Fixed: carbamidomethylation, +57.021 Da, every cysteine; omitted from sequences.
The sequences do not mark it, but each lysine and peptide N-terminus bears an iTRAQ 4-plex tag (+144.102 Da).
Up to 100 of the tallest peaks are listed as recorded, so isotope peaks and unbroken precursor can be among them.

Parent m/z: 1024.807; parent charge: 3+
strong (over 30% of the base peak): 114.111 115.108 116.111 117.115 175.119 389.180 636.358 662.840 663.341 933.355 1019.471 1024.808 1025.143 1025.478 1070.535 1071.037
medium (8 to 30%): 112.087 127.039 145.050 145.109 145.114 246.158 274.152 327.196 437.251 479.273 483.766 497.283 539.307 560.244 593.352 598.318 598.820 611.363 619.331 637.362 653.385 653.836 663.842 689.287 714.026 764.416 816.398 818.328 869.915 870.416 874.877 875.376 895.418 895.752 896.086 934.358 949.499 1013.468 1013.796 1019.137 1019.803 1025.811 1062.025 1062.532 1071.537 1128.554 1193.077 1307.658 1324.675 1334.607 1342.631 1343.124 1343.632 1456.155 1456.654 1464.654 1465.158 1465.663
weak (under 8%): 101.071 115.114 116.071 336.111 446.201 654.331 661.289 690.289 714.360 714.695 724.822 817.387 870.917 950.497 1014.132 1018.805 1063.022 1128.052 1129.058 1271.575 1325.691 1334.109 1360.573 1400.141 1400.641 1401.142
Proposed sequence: EDGNEEDKENQGDETQGQQPPQRR
Probability correct: 0.99
Mods: only the fixed ones; Formula: C116[13C]6H194N40[15N]2O51; Bonds covered: 14 of 23; Protein's organism: Mus musculus; Precursor neutral mass: 3071.399 Da; Order not shown by the fragments: K8-E9, Q11-D13, T15-Q16, G17-Q19, P20-R23
Peak labels: {"101.07": "imm. Q", "112.09": "imm. R-NH3", "114.11": "reporter", "115.11": "reporter", "115.11": "reporter", "116.11": "reporter", "117.12": "reporter", "145.11": "cleaved tag", "175.12": "y1", "246.16": "a1", "274.15": "b1", "327.20": "y5²⁺", "389.18": "b2", "446.20": "b3", "479.27": "int PPQR", "483.77": "y8²⁺", "539.31": "y4-NH3", "560.24": "b4", "598.32": "y10²⁺", "598.82": "y10²⁺+i", "636.36": "y5-NH3", "637.36": "y5-NH3+i", "653.39": "y5", "653.84": "y11-H2O²⁺", "661.29": "a5", "662.84": "y11²⁺", "663.34": "y11²⁺+i", "663.84": "y11²⁺+2i", "689.29": "b5", "690.29": "b5+i", "724.82": "b10²⁺", "764.42": "y6-NH3", "818.33": "b6", "869.92": "y15²⁺", "870.42": "y15²⁺+i", "870.92": "y15²⁺+2i", "874.88": "b13²⁺", "875.38": "b13²⁺+i", "895.42": "y22³⁺", "895.75": "y22³⁺+i", "896.09": "y22³⁺+2i", "933.36": "b7", "934.36": "b7+i", "949.50": "y8-NH3", "950.50": "y8-NH3+i", "1018.81": "precursor-H2O³⁺", "1019.14": "precursor-NH3³⁺", "1019.47": "precursor-NH3³⁺+i", "1019.80": "precursor-NH3³⁺+2i", "1024.81": "precursor³⁺", "1025.14": "precursor³⁺+i", "1025.48": "precursor³⁺+2i", "1025.81": "precursor³⁺+3i", "1062.03": "y17-NH3²⁺", "1062.53": "y17-NH3²⁺+i", "1070.54": "y17²⁺", "1071.04": "y17²⁺+i", "1071.54": "y17²⁺+2i", "1128.05": "y18²⁺", "1128.55": "y18²⁺+i", "1129.06": "y18²⁺+2i", "1324.68": "y11", "1334.11": "y22-NH3²⁺", "1334.61": "b9", "1342.63": "y22²⁺", "1343.12": "y22²⁺+i", "1343.63": "y22²⁺+2i", "1400.14": "y23²⁺", "1400.64": "y23²⁺+i", "1401.14": "y23²⁺+2i"}

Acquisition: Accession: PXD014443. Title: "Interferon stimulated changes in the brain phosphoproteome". The origin of the sample is Mus musculus. The study asks how type I interferon (IFN-α) changes protein phosphorylation in the brain. Primary mouse microglia and astrocytes were treated with IFN-α for 0, 5, 15 and 30 min, and cerebella of transgenic GIFN39 mice with brain-targeted IFN-α production were compared with wild-type mice. Conditions were multiplexed with isobaric labels, and peptides were split into phospho-enriched and non-phosphorylated populations with HILIC fractionation. For digestion, trypsin was used. The instrument in this experiment was Q Exactive.